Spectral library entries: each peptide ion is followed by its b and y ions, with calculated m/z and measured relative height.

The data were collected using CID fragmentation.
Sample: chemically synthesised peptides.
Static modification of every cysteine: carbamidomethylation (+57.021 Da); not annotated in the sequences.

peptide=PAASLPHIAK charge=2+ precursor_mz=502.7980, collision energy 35
147.113:2 <y1>,
169.097:25 <b2>,
218.150:8 <y2>,
240.134:19 <b3>,
283.176:1 <y5²⁺>,
327.166:11 <b4>,
331.234:8 <y3>,
337.685:6 <b7²⁺>,
383.235:3 <y7²⁺>,
394.227:12 <b8²⁺>,
418.753:10 <y8²⁺>,
429.745:15 <b9²⁺>,
440.250:29 <b5>,
454.272:10 <y9²⁺>,
468.293:8 <y4>,
537.303:2 <b6>,
565.346:100 <y5>,
674.362:8 <b7>,
678.430:20 <y6>,
765.462:40 <y7>,
787.446:22 <b8>,
836.499:99 <y8>,
858.483:21 <b9>,
907.536:25 <y9>

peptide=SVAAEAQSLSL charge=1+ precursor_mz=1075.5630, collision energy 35
329.182:5 <b4>,
458.225:27 <b5>,
529.262:38 <b6>,
547.309:32 <y5>,
618.346:16 <y6>,
657.320:77 <b7>,
744.352:47 <b8>,
747.388:7 <y7>,
818.425:4 <y8>,
857.436:100 <b9>,
889.463:13 <y9>,
944.468:67 <b10>,
988.531:1 <y10>

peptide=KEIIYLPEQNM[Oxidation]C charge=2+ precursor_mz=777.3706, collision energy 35
258.145:1 <b2>,
326.084:3 <y2>,
371.229:6 <b3>,
429.260:1 <b7²⁺>,
440.127:4 <y3>,
484.313:12 <b4>,
568.185:4 <y4>,
647.376:23 <b5>,
688.350:10 <b11²⁺>,
697.228:3 <y5>,
760.460:100 <b6>,
794.281:80 <y6>,
857.513:2 <b7>,
907.365:27 <y7>,
986.556:4 <b8>,
1070.428:12 <y8>,
1114.614:5 <b9>,
1183.512:6 <y9>,
1228.657:3 <b10>,
1296.596:1 <y10>,
1375.693:2 <b11>,
1425.639:1 <y11>

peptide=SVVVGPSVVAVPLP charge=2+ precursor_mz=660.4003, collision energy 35
187.108:1 <b2>,
229.155:2 <y2>,
286.176:6 <b3>,
326.207:26 <y3>,
385.245:14 <b4>,
425.276:5 <y4>,
442.266:5 <b5>,
496.313:5 <y5>,
539.319:2 <b6>,
595.381:100 <y6>,
626.351:2 <b7>,
694.450:1 <y7>,
725.419:95 <b8>,
824.488:8 <b9>,
878.535:9 <y9>,
895.525:7 <b10>,
935.556:14 <y10>,
994.593:42 <b11>,
1034.625:7 <y11>,
1091.646:5 <b12>,
1204.730:22 <b13>

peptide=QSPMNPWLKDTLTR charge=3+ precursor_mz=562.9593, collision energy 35
175.119:3 <y1>,
195.129:1 <y3²⁺>,
216.098:6 <b2>,
276.167:6 <y2>,
303.166:1 <y5²⁺>,
313.151:1 <b3>,
367.214:9 <y6²⁺>,
389.251:5 <y3>,
423.756:4 <y7²⁺>,
444.191:1 <b4>,
490.298:14 <y4>,
516.795:9 <y8²⁺>,
558.234:3 <b5>,
565.322:2 <y9²⁺>,
599.290:3 <b10²⁺>,
605.325:16 <y5>,
622.343:32 <y10²⁺>,
649.814:1 <b11²⁺>,
655.287:1 <b6>,
687.864:5 <y11²⁺>,
706.356:1 <b12²⁺>,
733.420:18 <y6>,
736.390:100 <y12²⁺>,
756.879:2 <b13²⁺>,
779.906:4 <y13²⁺>,
841.366:2 <b7>,
846.504:13 <y7>,
954.450:2 <b8>,
1032.584:1 <y8>,
1129.636:1 <y9>

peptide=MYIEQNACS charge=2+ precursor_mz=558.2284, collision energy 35
266.081:35 <y2>,
295.111:25 <b2>,
337.118:25 <y3>,
408.195:35 <b3>,
451.161:69 <y4>,
537.238:86 <b4>,
579.219:48 <y5>,
665.296:88 <b5>,
708.262:45 <y6>,
779.339:47 <b6>,
821.346:13 <y7>,
850.376:100 <b7>,
984.409:3 <y8>,
1010.407:44 <b8>

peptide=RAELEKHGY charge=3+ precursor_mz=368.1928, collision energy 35
179.098:1 <b3²⁺>,
182.081:11 <y1>,
228.146:4 <b2>,
239.103:15 <y2>,
252.632:7 <y4²⁺>,
300.161:1 <b5²⁺>,
317.153:1 <y5²⁺>,
357.188:30 <b3>,
373.695:6 <y6²⁺>,
376.162:5 <y3>,
432.738:13 <b7²⁺>,
438.217:1 <y7²⁺>,
461.249:26 <b8²⁺>,
470.272:100 <b4>,
473.735:1 <y8²⁺>,
504.257:11 <y4>,
599.315:8 <b5>,
633.299:7 <y5>,
727.410:11 <b6>,
746.383:1 <y6>,
875.426:1 <y7>,
946.463:1 <y8>

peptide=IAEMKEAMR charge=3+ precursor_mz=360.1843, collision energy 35
153.583:1 <y2²⁺>,
175.119:3 <y1>,
185.128:11 <b2>,
189.102:1 <y3²⁺>,
287.157:1 <b5²⁺>,
306.159:1 <y2>,
314.171:3 <b3>,
317.671:3 <y5²⁺>,
351.678:3 <b6²⁺>,
377.197:3 <y3>,
383.191:13 <y6²⁺>,
387.197:1 <b7²⁺>,
445.212:1 <b4>,
447.712:50 <y7²⁺>,
452.717:1 <b8²⁺>,
483.231:100 <y8²⁺>,
506.239:2 <y4>,
573.307:2 <b5>,
634.334:1 <y5>,
702.349:1 <b6>,
765.375:1 <y6>,
773.386:1 <b7>